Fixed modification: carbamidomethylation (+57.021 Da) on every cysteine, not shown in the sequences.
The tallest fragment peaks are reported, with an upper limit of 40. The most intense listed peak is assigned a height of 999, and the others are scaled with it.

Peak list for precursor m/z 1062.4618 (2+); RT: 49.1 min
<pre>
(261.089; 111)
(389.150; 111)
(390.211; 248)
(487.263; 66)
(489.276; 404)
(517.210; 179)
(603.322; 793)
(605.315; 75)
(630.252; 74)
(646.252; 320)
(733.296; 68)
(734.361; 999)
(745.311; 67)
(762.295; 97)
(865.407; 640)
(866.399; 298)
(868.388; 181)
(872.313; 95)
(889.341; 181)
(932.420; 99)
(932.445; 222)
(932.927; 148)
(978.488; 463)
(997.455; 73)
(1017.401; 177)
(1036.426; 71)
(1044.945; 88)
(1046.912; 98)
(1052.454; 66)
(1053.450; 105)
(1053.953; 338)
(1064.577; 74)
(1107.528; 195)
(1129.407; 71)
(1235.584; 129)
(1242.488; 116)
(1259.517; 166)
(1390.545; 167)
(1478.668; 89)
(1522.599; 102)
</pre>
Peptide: no reliable match
Neutral mass: 2122.909 Da

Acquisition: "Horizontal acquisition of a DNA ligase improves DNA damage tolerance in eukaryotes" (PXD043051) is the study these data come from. The sample under study is from Adineta vaga. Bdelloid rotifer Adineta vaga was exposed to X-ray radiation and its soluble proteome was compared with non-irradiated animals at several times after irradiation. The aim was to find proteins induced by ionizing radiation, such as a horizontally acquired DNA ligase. Digested with trypsin. These spectra were measured on timsTOF Pro.